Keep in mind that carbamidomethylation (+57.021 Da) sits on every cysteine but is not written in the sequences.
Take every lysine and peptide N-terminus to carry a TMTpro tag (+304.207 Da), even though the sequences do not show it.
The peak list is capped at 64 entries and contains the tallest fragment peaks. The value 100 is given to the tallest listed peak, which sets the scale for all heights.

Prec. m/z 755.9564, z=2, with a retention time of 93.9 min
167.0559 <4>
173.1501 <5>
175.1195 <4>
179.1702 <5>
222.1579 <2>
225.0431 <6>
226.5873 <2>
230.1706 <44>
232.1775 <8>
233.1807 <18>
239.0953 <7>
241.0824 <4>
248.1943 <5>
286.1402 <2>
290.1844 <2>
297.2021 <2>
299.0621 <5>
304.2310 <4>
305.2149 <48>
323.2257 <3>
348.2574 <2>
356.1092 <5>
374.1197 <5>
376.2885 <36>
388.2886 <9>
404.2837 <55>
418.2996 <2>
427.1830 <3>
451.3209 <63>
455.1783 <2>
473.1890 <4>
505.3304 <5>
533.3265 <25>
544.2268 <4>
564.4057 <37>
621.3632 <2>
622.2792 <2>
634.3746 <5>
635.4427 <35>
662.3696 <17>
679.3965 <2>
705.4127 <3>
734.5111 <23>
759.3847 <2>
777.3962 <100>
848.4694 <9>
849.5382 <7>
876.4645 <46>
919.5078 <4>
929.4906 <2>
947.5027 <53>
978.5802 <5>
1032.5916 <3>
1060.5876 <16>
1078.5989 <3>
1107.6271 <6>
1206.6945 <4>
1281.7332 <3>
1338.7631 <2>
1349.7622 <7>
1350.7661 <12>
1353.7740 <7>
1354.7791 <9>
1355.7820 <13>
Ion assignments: 286.1402 = int DVA | 305.2149 = cleaved tag | 356.1092 = int EED-H2O | 374.1197 = int EED | 376.2885 = a1+ | 404.2837 = b1+ | 451.3209 = y1+ | 473.1890 = int EEDV | 505.3304 = a2+ | 533.3265 = b2+ | 564.4057 = y2+ | 634.3746 = a3+ | 635.4427 = y3+ | 662.3696 = b3+ | 734.5111 = y4+ | 759.3847 = b4-H2O+ | 777.3962 = b4+ | 848.4694 = a5+ | 849.5382 = y5+ | 876.4645 = b5+ | 919.5078 = a6+ | 929.4906 = b6-H2O+ | 947.5027 = b6+ | 978.5802 = y6+ | 1032.5916 = a7+ | 1060.5876 = b7+ | 1107.6271 = y7+
Ranked matches: {"VEEDVALK": 0.99}
Calculated mass: 1509.8900 Da | Matched intensity: 74% | Cleavages seen: 7 of 7 | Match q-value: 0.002 | From protein: Serine/threonine-protein phosphatase (Ppp3cc, E2CWF0) | Protein positions: 52-59 | Protein's organism: Rattus norvegicus | Precursor neutral mass: 1509.898 Da | Residues the ladder does not order: none

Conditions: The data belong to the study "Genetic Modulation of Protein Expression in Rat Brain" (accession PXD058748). The specimen is from Rattus norvegicus. Recorded for this sample: material: whole brain. Proteolytic enzyme: trypsin. The measurements used Orbitrap Fusion as the mass spectrometer and HCD for fragmentation.